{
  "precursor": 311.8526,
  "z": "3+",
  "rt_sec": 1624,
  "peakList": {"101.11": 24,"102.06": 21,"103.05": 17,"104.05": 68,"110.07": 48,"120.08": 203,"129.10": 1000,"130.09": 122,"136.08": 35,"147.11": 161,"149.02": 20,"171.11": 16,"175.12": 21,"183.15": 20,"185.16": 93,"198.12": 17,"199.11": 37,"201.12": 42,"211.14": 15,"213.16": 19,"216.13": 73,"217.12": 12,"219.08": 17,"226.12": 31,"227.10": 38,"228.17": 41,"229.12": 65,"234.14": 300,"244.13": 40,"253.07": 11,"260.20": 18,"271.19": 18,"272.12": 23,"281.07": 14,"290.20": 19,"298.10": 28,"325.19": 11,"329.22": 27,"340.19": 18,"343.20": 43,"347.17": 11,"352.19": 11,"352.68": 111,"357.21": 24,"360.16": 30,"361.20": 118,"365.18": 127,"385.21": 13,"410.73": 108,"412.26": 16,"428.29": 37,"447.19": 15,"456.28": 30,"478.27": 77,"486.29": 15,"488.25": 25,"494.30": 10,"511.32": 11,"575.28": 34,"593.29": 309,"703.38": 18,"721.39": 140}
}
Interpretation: IVKDLMSK - 90%
Formula: C41H76N10O12S | Mass error: -0.6 ppm | Backbone bonds with an ion: 7 of 7 | Order not fixed by the main ion series: none
Matched peaks: K immonium 101.11 | M immonium 104.05 | y1-H2O+ 129.10 | y1-NH3+ 130.09 | y1+ 147.11 | a2+ 185.16 | internal DL-CO 201.12 | b2+ 213.16 | y2-H2O+ 216.13 | y2-NH3+ 217.12 | internal MS 219.08 | internal VK 228.17 | internal DL 229.12 | y2+ 234.14 | internal KD 244.13 | internal VKD 343.20 | y3-H2O+ 347.17 | y6-H2O++ 352.19 | y6-NH3++ 352.68 | internal KDL 357.21 | internal DLM 360.16 | y6++ 361.20 | y3+ 365.18 | y7++ 410.73 | a4+ 428.29 | internal DLMS 447.19 | b4+ 456.28 | y4+ 478.27 | internal KDLM 488.25 | y5-H2O+ 575.28 | y5+ 593.29 | y6-H2O+ 703.38 | y6+ 721.39

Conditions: Species: Homo sapiens. Recorded for this sample: method: strong cation exchange fractionation; extract: strong cation exchange peptide fraction; fraction: SCX fraction 5. The enzyme used for digestion was trypsin. Fragmentation method: HCD.